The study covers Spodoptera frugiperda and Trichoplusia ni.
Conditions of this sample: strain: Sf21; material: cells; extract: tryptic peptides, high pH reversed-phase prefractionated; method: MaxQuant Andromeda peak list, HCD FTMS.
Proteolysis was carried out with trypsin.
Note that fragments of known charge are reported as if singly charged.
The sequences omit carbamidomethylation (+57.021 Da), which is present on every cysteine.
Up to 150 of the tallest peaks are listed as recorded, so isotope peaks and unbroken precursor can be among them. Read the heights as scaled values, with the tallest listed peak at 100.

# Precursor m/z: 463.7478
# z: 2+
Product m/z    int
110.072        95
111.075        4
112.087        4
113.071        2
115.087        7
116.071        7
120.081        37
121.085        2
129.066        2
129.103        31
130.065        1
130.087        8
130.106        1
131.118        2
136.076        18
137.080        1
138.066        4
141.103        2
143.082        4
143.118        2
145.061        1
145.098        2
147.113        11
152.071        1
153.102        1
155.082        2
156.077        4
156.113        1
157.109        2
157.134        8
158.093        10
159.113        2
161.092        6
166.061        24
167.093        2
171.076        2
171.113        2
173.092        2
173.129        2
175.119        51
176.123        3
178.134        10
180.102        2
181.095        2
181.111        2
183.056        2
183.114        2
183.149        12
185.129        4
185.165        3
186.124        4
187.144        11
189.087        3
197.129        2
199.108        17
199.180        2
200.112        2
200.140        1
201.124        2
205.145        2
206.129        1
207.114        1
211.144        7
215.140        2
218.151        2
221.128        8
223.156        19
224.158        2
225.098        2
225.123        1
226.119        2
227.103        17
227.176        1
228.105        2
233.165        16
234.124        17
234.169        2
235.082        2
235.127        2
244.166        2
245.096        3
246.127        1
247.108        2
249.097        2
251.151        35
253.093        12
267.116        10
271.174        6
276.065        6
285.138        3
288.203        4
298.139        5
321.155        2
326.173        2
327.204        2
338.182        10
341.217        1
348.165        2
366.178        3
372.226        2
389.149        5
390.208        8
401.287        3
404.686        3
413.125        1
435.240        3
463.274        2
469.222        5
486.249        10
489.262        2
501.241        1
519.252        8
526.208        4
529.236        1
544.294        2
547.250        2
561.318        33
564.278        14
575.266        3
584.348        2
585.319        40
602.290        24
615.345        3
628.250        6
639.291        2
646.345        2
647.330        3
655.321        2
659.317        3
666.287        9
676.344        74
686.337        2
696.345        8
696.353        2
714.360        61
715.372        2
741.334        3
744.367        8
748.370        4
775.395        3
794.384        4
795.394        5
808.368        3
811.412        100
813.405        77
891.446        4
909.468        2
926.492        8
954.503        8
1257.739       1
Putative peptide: LHDCLLR
Chance of being right: 0.99
Modifications: only the fixed ones | Elemental formula: C39H67N13O11S | Calculated monoisotopic mass: 925.4804 Da | Precursor error: +0.7 ppm | Bond coverage: 6 of 6 | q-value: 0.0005 | Observed mass: 925.481 Da | Specificity: one end was not made by the enzyme | Order not fixed by the main ion series: none
Assignments: 110.07 Imm-H, 111.08 Imm-H iso1, 112.09 Imm-R-NH3, 157.11 y1-H2O, 158.09 y1-NH3, 175.12 y1, 176.12 y1 iso1, 223.16 a2, 224.16 a2 iso1, 251.15 b2, 271.17 y2-NH3, 288.20 y2, 338.18 a3, 348.17 b3-H2O, 366.18 b3, 389.15 DCL internal, 401.29 y3, 413.13 HDC internal, 526.21 b4, 544.29 y4-NH3, 561.32 y4, 639.29 b5, 659.32 y5-NH3, 676.34 y5, 795.39 y6-H2O, 813.41 y6, 926.49 precursor